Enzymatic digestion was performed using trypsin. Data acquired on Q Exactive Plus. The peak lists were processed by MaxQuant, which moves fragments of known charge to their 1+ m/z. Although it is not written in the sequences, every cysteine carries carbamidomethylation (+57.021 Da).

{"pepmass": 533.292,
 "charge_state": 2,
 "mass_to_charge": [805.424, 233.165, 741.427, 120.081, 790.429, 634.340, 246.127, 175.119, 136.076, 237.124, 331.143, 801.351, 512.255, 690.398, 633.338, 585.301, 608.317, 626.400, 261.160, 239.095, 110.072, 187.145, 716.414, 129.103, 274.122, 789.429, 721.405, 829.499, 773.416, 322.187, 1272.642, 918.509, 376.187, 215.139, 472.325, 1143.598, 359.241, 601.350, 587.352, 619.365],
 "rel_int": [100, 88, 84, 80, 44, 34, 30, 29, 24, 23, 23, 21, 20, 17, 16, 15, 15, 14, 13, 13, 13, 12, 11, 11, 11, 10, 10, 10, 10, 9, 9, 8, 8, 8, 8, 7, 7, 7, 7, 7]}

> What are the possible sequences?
{"FIDAM[Oxidation]LAIR": 0.99}

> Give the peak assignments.
y1 at 175.119, y3 at 359.241, y4 at 472.325, y5 at 619.365, y6 at 690.398, y7 at 805.424, y8 at 918.509, b2 at 261.160, b3 at 376.187, y6-CH4SO at 626.400, y7-CH4SO at 741.427, a2 at 233.165, immonium F at 120.081

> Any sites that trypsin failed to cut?
No.